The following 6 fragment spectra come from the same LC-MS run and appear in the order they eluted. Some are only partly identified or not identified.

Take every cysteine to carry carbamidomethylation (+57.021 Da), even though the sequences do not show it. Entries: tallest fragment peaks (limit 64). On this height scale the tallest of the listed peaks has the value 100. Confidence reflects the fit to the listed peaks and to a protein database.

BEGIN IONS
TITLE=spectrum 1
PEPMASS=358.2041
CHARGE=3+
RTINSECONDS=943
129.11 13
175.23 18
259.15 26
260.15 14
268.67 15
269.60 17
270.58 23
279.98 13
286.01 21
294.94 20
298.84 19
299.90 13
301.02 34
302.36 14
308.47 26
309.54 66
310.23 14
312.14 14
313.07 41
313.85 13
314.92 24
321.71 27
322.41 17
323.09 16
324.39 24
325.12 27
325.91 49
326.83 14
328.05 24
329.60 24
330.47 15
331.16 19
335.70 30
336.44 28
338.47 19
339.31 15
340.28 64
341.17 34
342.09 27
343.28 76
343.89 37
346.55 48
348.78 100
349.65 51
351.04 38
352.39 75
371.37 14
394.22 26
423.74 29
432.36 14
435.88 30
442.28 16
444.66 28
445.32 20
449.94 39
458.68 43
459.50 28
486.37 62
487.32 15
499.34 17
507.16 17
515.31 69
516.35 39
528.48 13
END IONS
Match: (fo)-RTSLAGAGRR
How sure: 80%
Fragment ions:
- y1, 175.23
- y2, 331.16
- b7^2, 343.28
- y7^2, 351.04
- prec-H2O^3, 352.39
- b9^2, 449.94
- b4, 486.37
- b4 isotope, 487.32

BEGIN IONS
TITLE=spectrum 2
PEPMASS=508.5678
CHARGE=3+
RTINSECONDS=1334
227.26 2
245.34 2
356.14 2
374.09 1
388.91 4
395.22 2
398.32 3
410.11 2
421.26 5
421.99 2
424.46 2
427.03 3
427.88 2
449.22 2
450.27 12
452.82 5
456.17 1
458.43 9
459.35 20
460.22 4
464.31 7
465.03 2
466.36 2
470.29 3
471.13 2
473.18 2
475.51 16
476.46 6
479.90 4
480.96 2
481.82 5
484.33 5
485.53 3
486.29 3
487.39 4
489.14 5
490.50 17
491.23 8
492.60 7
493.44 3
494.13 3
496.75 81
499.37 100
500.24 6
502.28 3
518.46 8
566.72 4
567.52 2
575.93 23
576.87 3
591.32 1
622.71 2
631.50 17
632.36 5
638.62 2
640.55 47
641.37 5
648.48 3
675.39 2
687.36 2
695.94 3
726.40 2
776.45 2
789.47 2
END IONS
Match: (fo)-SEEDMKGSEDLKK
How sure: 85%
Fragment ions:
- y7^2, 388.91
- y8^2, 452.82
- b4, 489.14
- y9^2, 518.46
- y10^2, 575.93
- y11-H2O^2, 631.50
- y11^2, 640.55

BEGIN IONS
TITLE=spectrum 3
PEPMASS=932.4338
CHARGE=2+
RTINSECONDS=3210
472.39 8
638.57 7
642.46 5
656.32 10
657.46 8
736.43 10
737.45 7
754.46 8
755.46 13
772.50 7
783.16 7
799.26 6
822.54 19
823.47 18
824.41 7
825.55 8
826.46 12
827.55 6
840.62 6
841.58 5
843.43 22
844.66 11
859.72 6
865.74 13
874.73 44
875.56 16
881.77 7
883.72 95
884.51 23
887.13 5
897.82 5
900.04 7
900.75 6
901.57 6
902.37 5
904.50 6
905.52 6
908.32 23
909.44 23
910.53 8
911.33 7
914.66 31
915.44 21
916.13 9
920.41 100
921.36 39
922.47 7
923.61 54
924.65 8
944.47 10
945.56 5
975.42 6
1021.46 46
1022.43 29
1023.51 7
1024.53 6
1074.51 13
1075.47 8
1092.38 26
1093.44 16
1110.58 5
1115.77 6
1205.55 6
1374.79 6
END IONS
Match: ALDTNGSLATPS(ph)PSPEAR
How sure: 55%
Competing matches: ALDTNGSLATPSPS(ph)PEAR, probability 45%
The doubt is over which residue is modified.
Fragment ions under the best match:
- y4, 472.39
- y6, 656.32
- b8-H2O, 754.46
- b8-NH3, 755.46
- b8, 772.50
- y8-H3PO4, 822.54
- b9-NH3, 826.46
- b9-NH3 isotope, 827.55
- b9, 843.43
- prec-H3PO4^2, 883.72
- y8, 920.41
- y8 isotope, 921.36
- prec-H2O^2, 923.61
- b10, 944.47
- b10 isotope, 945.56
- y9, 1021.46
- y9 isotope, 1022.43
- y10-H2O, 1074.51
- y10, 1092.38
- y10 isotope, 1093.44
- b12-H3PO4, 1110.58
- y11, 1205.55

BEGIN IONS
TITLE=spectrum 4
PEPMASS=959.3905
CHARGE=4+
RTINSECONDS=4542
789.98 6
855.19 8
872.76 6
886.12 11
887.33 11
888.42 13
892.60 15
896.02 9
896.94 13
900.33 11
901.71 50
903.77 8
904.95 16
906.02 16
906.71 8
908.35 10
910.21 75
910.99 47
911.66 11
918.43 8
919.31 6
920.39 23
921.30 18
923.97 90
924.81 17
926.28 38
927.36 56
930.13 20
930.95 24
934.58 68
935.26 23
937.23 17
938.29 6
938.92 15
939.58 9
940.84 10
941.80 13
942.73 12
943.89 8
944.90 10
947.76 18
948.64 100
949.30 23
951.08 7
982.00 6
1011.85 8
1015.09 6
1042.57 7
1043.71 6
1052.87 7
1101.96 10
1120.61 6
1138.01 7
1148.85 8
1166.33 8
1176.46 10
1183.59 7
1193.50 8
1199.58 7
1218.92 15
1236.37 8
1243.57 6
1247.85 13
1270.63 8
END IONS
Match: none found

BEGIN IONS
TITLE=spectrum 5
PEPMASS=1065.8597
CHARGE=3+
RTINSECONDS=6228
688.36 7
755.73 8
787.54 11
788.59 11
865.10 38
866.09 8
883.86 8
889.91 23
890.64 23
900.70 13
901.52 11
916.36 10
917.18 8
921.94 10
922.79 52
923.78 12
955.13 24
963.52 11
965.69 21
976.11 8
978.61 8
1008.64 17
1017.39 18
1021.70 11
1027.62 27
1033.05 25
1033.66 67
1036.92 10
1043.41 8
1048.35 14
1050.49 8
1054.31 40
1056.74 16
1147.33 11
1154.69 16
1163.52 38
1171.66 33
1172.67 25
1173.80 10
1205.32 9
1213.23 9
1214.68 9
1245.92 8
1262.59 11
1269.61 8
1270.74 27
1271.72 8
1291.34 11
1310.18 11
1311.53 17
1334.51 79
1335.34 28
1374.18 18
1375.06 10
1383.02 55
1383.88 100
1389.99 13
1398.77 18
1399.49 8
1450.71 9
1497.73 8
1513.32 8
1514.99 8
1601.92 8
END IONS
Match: ATEEPSGTGSDELIKS(ph)DQVN(deam)GVLVLSLLDK
How sure: 80%
Fragment ions:
- y6, 688.36
- y7, 787.54
- y8, 900.70
- y26^3, 922.79
- b18^2, 963.52
- y27^3, 965.69
- y28^3, 1008.64
- b20-H3PO4^2, 1021.70
- prec-H3PO4^3, 1033.66
- y10, 1056.74
- y11-NH3, 1154.69
- y22-H3PO4^2, 1163.52
- y11, 1171.66
- y11 isotope, 1172.67
- b23^2, 1205.32
- y23^2 or b25-H3PO4^2, 1262.59
- y12, 1270.74
- y12 isotope, 1271.72
- y24^2, 1291.34
- b25^2, 1311.53
- y25^2 or y26-H3PO4^2, 1334.51
- y26^2, 1383.02
- y13, 1398.77
- b15-H2O, 1497.73

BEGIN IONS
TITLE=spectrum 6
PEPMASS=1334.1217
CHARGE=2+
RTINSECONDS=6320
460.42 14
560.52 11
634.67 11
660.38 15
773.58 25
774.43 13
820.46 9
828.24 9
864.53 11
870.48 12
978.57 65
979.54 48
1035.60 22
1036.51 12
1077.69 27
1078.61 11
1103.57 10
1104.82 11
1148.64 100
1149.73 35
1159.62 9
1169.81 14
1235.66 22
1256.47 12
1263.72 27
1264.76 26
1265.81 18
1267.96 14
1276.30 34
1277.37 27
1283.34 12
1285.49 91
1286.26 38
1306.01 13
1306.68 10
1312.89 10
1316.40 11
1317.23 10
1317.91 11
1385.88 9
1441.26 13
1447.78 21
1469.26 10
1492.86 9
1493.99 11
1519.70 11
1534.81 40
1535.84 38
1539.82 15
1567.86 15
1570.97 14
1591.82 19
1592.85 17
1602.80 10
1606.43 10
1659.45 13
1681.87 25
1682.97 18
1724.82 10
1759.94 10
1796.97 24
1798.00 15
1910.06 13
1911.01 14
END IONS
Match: S(ph)YGAGELLDFSLADAVNQEFLATR
How sure: 99%
Fragment ions:
- y4, 460.42
- b7-H3PO4, 660.38
- y7, 864.53
- y8, 978.57
- y8 isotope, 979.54
- b10-H3PO4, 1035.60
- b10-H3PO4 isotope, 1036.51
- y9, 1077.69
- y9 isotope, 1078.61
- y10, 1148.64
- y10 isotope, 1149.73
- b12-H3PO4, 1235.66
- y11, 1263.72
- y11 isotope, 1264.76
- prec-H3PO4^2, 1285.49
- b13-H3PO4, 1306.68
- y13, 1447.78
- b15-H3PO4, 1492.86
- b14, 1519.70
- y14, 1534.81
- y14 isotope, 1535.84
- b16-H3PO4, 1591.82
- b16-H3PO4 isotope, 1592.85
- y15, 1681.87
- y15 isotope, 1682.97
- y16, 1796.97
- y16 isotope, 1798.00
- y17, 1910.06
- y17 isotope, 1911.01

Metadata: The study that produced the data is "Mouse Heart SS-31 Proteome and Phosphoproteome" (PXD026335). The analysed material came from Mus musculus. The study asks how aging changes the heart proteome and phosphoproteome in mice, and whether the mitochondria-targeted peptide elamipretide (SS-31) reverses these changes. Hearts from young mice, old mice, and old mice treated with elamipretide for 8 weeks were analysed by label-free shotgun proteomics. Hearts ground in liquid nitrogen, lysed in 8 M urea, reduced, alkylated and trypsin-digested, then desalted on tC18. Phosphopeptides enriched by Fe-IMAC; nanoLC C18 90 min gradient on an Orbitrap Velos, top-20 CID data-dependent acquisition. The sample was digested using trypsin. Acquired with CID fragmentation. Fragment masses are of low resolution, good to about 0.5 m/z.